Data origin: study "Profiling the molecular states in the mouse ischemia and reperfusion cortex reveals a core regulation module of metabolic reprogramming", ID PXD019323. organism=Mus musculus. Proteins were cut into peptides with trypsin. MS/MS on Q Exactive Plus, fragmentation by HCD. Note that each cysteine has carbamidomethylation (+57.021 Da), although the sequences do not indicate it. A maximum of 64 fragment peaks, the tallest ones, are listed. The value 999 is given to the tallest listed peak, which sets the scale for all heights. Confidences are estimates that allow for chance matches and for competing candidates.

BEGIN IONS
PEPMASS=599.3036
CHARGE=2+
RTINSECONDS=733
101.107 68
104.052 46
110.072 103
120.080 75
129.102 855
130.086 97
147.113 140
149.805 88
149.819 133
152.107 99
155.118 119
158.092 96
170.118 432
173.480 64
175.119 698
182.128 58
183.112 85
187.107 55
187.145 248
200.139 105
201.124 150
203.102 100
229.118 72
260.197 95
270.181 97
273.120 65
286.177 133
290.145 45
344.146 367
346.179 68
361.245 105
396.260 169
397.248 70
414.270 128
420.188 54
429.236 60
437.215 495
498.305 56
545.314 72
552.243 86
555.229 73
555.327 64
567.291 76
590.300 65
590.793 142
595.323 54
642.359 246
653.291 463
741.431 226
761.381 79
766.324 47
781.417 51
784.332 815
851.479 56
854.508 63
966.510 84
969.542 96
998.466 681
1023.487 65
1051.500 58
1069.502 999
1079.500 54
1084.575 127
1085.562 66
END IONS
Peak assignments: 175.119: y1 +R; 290.145: y2 +D; 437.215: y3 +F; 552.243: y4 +D; 653.291: y5 +T; 784.332: y6 +M; 998.466: y7 +K[hydroxyisobutyryl]; 1069.502: y8 +A; 200.139: b2 +KA; 414.270: b3 +K[hydroxyisobutyryl]; 545.314: b4 +M; 761.381: b6 +TD; 1023.487: b8 +FD; 158.092: y1-NH3; 273.120: y2-NH3; 420.188: y3-NH3; 766.324: y6-H2O; 1051.500: y8-H2O; 182.128: b2-H2O; 183.112: b2-NH3; 396.260: b3-H2O; 397.248: b3-NH3; 101.107: a1; 590.300: parent-H2O++; 590.793: parent-NH3++; 286.177: int(AK[hydroxyisobutyryl]); 346.179: int(K[hydroxyisobutyryl]M); 104.052: Imm-M; 120.080: Imm-F
Matches:
  KAK[hydroxyisobutyryl]MTDFDR (90%)
Modifications: hydroxyisobutyrylation on K3; Mass error: +5.6 ppm; Backbone bonds with an ion: 8 of 8; Precursor neutral mass: 1196.593 Da; Order not shown by the fragments: none